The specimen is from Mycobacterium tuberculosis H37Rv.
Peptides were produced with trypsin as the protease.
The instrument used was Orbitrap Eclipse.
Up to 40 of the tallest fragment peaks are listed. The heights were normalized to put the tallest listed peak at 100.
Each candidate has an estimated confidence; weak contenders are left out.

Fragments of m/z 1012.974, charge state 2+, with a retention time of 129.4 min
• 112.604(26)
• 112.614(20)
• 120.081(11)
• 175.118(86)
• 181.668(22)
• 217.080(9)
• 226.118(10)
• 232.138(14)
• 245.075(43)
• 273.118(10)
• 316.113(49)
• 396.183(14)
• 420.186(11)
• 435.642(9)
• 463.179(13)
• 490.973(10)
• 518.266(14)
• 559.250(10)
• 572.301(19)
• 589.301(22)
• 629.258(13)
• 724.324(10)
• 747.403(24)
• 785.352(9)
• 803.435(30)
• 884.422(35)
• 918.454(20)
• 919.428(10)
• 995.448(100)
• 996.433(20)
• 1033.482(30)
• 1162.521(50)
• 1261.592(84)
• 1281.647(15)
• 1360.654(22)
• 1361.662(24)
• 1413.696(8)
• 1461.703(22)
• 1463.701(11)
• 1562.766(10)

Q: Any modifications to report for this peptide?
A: Nope.

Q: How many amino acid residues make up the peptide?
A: Length: 19 residues.

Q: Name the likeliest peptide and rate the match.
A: DEAFTTVVEDDTLANATGR
Confidence in the match: confident
Also possible: nothing close

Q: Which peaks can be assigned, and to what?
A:
175.118,y1
232.138,y2
518.266,y5
589.301,y6
803.435,y8
918.454,y9
1033.482,y10
1162.521,y11
1261.592,y12
1360.654,y13
1461.703,y14
1562.766,y15
245.075,b2
316.113,b3
463.179,b4
217.080,a2
120.081,immonium F
1361.662,y13 isotope

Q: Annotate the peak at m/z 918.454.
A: It is y9 at m/z 918.454: the last 9 residues (DTLANATGR), charge 1+.